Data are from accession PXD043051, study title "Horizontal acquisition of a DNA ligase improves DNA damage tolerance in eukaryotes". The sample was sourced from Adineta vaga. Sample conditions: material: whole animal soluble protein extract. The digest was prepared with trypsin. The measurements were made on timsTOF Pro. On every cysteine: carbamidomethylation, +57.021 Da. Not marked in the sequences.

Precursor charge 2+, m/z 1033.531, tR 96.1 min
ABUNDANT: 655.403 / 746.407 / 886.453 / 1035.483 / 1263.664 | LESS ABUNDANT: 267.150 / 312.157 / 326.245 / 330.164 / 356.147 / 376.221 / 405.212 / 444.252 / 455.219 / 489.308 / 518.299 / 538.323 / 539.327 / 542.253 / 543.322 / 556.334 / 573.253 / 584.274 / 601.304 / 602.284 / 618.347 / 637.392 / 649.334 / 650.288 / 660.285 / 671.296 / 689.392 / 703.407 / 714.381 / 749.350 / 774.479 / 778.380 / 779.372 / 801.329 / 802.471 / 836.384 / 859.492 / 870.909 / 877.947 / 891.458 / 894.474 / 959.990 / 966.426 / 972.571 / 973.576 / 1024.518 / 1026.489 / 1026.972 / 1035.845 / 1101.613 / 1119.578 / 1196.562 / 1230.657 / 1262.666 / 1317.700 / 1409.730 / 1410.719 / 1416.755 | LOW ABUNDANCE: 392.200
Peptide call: FFPEEVSEELIQEITQK
Confidence in the match: probable, 90%
Could also be: none
Formula: C94H144N20O32
Calculated monoisotopic mass: 2065.0256 Da
Matched intensity: 44%
Bonds covered: 13 of 16
Observed mass: 2065.047 Da
Marked peaks: 886.453 = y(15)++, 746.407 = y(6), 749.350 = b(6), 859.492 = y(7), 356.147 = internal-PEE, 455.219 = internal-PEEV, 618.347 = y(5), 650.288 = b(5), 489.308 = y(4), 376.221 = y(3), 267.150 = a(2), 877.947 = y(15)-NH3++, 1317.700 = y(11), 1024.518 = prec-H2O++, 959.990 = y(16)++, 1101.613 = y(9), 1230.657 = y(10), 836.384 = b(7), 972.571 = y(8), 1416.755 = y(12), 392.200 = b(3)